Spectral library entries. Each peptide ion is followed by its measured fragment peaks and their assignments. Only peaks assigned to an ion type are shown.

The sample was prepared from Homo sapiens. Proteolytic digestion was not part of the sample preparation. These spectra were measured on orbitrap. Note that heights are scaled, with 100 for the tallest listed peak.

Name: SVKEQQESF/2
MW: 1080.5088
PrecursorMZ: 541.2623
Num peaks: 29
84.044 18 immonium E-H2O
84.081 20 immonium K-NH3
101.071 11 immonium Q
102.055 15 immonium E
120.081 59 immonium F
159.113 100 a2
166.086 90 y1
187.108 26 b2
199.072 3 int. ES-H2O
217.081 3 int. ES
235.108 6 y2-H2O
240.099 12 int. EQ-H2O
253.118 54 y2
258.109 9 int. EQ
342.173 3 b6-NH3^2
350.680 3 b6^2
364.148 3 y3-H2O
426.233 9 b4-H2O
444.246 8 b4
514.263 9 int. KEQQ
555.282 4 b5-NH3
572.305 13 b5
682.340 5 b6-H2O
700.359 12 b6
812.386 5 b7-NH3
829.400 5 b7
877.402 5 y7-H2O
878.394 4 y7-NH3
895.417 29 y7
Match probability: 0.99

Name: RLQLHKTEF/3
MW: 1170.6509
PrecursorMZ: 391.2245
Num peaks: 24
84.043 11 immonium E-H2O
84.081 23 immonium K-NH3
86.097 72 immonium L/I
101.071 7 immonium Q
102.055 6 immonium E
110.071 34 immonium H
120.081 100 immonium F
166.086 30 y1
266.160 8 int. HK
270.193 11 b2
277.117 5 y2-H2O
380.238 5 b3-H2O
398.250 24 b3
483.340 14 a4
494.310 2 b4-NH3
511.336 12 b4
524.268 6 y4
648.392 18 b5
661.323 6 y5
776.486 34 b6
859.520 8 b7-H2O
877.535 15 b7
978.580 10 a8
1006.572 9 b8
Match probability: 0.99

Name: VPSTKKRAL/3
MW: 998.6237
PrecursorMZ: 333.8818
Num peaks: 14
70.066 42 immonium P
74.061 22 immonium T
84.081 9 immonium K-NH3
86.097 100 immonium L/I
112.087 5 immonium R-NH3
132.102 57 y1
358.739 5 y6^2
402.259 21 y7^2
487.333 9 y4
615.424 5 y5
716.482 11 y6
803.505 12 y7
882.545 6 y8-H2O
900.559 90 y8
Match probability: 0.99

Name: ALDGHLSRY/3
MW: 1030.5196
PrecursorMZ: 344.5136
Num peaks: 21
86.097 100 immonium L/I
88.039 2 immonium D
110.072 34 immonium H
136.075 21 immonium Y
157.133 41 a2
182.081 7 y1
185.128 5 b2
195.087 9 int. GH
201.122 2 int. LS
229.117 2 int. LD
251.152 2 int. HL
308.170 2 int. GHL
310.115 19 int. DGH
395.202 5 int. GHLS
424.211 35 y7^2
538.299 64 y4
675.357 52 y5
732.374 27 y6
829.390 9 y7-H2O
847.402 4 y7
960.484 11 y8
Match probability: 0.99

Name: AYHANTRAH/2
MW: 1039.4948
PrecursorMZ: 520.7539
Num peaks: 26
110.071 55 immonium H
136.076 8 immonium Y
138.066 2 y1-H2O
156.077 8 y1
207.112 15 a2
209.103 10 y2-H2O
227.111 1 y2
301.129 4 int. YH
335.175 19 y6^2
354.156 11 b3-H2O
372.165 19 b3
383.214 2 y3
394.702 2 y7-H2O^2
443.220 2 b8^2
484.259 4 y4
485.237 5 y8^2
512.242 1 precursor-NH3^2
581.279 3 y5-NH3
598.304 31 y5
651.332 1 y6-H2O
652.313 5 y6-NH3
669.342 73 y6
789.375 8 y7-NH3
806.398 100 y7
885.433 1 b8
1040.494 27 precursor
Match probability: 0.99